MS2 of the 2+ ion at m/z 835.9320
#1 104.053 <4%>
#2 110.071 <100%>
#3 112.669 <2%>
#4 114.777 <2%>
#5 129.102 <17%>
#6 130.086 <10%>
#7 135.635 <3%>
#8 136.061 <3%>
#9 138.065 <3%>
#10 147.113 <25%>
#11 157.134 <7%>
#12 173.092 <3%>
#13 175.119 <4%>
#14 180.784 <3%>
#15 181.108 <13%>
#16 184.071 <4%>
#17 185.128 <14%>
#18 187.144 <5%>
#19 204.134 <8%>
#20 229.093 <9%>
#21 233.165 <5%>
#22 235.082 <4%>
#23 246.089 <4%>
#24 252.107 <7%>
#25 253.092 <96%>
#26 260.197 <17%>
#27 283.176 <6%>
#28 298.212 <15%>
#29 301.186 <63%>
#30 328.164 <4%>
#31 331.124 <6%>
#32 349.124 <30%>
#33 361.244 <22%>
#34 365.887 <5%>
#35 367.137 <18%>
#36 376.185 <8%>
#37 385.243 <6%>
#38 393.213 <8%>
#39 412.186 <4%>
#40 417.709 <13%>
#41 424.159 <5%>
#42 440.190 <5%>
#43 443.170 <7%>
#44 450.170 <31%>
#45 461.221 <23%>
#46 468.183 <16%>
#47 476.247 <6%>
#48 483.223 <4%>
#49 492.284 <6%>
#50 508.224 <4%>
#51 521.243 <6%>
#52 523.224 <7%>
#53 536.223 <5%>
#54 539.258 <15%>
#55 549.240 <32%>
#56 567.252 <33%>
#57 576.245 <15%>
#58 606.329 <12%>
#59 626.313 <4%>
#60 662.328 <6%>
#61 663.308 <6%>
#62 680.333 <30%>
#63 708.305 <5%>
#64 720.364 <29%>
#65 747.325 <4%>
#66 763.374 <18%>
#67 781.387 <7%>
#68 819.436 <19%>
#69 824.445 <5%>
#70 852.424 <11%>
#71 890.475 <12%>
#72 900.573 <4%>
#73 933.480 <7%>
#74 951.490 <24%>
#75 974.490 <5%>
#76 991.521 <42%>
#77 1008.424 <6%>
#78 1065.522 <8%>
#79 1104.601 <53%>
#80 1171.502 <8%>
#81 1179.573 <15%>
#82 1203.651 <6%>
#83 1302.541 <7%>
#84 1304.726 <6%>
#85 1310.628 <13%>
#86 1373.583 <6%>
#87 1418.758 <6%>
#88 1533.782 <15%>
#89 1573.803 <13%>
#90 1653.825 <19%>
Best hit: HDNTVITAVNNMTLK (confidence 99%)
PTMs: none
Molecular formula: C70H119N21O24S
Calculated monoisotopic mass: 1669.8458 Da
Explained intensity: 71%
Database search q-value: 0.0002
Observed mass: 1669.849 Da
Explained peaks: 104.053 -> imm. M, 110.071 -> imm. H, 129.102 -> y1-H2O, 130.086 -> y1-NH3, 147.113 -> y1, 173.092 -> int TA, 229.093 -> int NN, 235.082 -> b2-H2O, 246.089 -> int NM, 253.092 -> b2, 260.197 -> y2, 328.164 -> int VNN, 331.124 -> int DNT, 349.124 -> b3-H2O, 361.244 -> y3, 367.137 -> b3, 385.243 -> int VITA, 417.709 -> b8-H2O++, 440.190 -> a4, 450.170 -> b4-H2O, 468.183 -> b4, 476.247 -> b9++, 492.284 -> y4, 539.258 -> a5, 549.240 -> b5-H2O, 567.252 -> b5, 606.329 -> y5, 662.328 -> b6-H2O, 663.308 -> b6-NH3, 680.333 -> b6, 720.364 -> y6, 763.374 -> b7-H2O, 781.387 -> b7, 819.436 -> y7, 852.424 -> b8, 890.475 -> y8, 933.480 -> b9-H2O, 951.490 -> b9, 974.490 -> y9-NH3, 991.521 -> y9, 1065.522 -> b10, 1104.601 -> y10, 1179.573 -> b11, 1304.726 -> y12, 1310.628 -> b12, 1418.758 -> y13, 1533.782 -> y14

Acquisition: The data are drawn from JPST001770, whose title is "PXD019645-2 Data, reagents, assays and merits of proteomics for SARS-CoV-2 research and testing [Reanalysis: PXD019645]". Digestion protease: trypsin. The experiment used Orbitrap Fusion Lumos as its mass spectrometer.